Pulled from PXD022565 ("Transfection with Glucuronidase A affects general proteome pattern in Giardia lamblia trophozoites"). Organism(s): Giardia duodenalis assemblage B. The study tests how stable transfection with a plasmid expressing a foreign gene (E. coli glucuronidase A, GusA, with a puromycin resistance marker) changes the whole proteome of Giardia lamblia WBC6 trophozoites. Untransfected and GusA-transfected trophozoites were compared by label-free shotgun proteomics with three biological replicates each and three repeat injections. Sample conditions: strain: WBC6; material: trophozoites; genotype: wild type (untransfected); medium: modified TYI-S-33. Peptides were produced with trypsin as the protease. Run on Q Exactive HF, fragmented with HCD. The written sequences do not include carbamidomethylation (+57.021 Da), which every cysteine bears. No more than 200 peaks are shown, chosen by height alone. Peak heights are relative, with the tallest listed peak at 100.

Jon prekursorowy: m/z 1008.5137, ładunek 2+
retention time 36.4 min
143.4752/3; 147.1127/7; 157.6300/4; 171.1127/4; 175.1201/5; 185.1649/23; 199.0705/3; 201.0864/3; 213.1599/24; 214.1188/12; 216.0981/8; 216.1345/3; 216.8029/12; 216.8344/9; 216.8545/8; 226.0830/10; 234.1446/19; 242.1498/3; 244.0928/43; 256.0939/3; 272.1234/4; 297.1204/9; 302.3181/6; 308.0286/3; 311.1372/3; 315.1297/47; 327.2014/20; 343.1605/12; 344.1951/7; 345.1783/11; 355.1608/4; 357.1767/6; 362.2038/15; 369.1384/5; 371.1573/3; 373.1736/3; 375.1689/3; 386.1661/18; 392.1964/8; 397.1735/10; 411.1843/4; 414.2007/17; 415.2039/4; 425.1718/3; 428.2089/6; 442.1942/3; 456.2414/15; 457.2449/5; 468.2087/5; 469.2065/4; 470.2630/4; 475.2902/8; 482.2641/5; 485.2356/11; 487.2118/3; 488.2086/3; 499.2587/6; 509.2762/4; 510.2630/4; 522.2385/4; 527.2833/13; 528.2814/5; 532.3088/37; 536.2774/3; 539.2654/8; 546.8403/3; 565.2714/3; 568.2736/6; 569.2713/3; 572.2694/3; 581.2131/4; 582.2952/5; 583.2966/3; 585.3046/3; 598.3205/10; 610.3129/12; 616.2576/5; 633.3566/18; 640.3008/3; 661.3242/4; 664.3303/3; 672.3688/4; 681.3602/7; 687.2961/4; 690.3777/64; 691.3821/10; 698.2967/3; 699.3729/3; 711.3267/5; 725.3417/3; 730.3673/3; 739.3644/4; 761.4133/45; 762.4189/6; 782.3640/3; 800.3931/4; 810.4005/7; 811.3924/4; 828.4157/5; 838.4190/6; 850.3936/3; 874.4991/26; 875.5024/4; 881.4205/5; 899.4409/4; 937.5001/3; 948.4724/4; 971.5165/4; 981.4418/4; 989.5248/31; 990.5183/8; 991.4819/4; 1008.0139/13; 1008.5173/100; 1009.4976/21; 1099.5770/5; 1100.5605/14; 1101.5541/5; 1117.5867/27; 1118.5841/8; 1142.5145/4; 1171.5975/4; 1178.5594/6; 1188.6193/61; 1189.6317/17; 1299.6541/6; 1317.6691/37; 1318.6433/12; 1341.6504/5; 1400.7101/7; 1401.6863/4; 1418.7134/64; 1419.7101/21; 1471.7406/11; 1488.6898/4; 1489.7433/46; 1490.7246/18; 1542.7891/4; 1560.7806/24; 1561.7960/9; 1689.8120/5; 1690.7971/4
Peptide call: IVNEAATEAQDLAGTGLQSK, probability 0.99
Mods: none | Formula: C84H142N24O33 | Intensity explained: 75% | Bonds covered: 18 of 19 | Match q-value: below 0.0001 | Stretches of unproven order: I1-V2
Explained peaks: 147.1127: y1 | 171.1127: internal GL | 185.1649: a2 | 201.0864: internal EA | 213.1599: b2 | 214.1188: internal VN | 216.0981: internal QS | 216.1345: y2-H2O | 226.0830: internal NE-H2O | 234.1446: y2 | 242.1498: internal LQ | 244.0928: internal NE | 272.1234: internal EAA | 297.1204: internal NEA-H2O | 315.1297: internal NEA | 327.2014: b3 | 343.1605: internal VNE | 344.1951: y3-H2O | 345.1783: y3-NH3 | 357.1767: internal QDL | 362.2038: y3 | 373.1736: internal EAAT | 386.1661: internal NEAA | 414.2007: internal VNEA | 415.2039: internal VNEA 13C | 456.2414: b4 | 457.2449: b4 13C | 475.2902: y4 | 509.2762: b5-H2O | 510.2630: b5-NH3 | 527.2833: b5 | 532.3088: y5 | 598.3205: b6 | 633.3566: y6 | 672.3688: y7-H2O | 681.3602: b7-H2O | 690.3777: y7 | 691.3821: y7 13C | 699.3729: b7 | 761.4133: y8 | 762.4189: y8 13C | 810.4005: b8-H2O | 811.3924: b8-NH3 | 828.4157: b8 | 874.4991: y9 | 875.5024: y9 13C | 899.4409: b9 | 971.5165: y10-H2O | 989.5248: y10 | 1008.5173: p++ | 1099.5770: y11-H2O | 1100.5605: y11-NH3 | 1117.5867: y11 | 1118.5841: y11 13C | 1171.5975: y12-NH3 | 1188.6193: y12 | 1189.6317: y12 13C | 1299.6541: y13-H2O | 1317.6691: y13 | 1400.7101: y14-H2O | 1401.6863: y14-NH3 | 1418.7134: y14 | 1419.7101: y14 13C | 1471.7406: y15-H2O | 1489.7433: y15 | 1542.7891: y16-H2O | 1560.7806: y16 | 1561.7960: y16 13C | 1689.8120: y17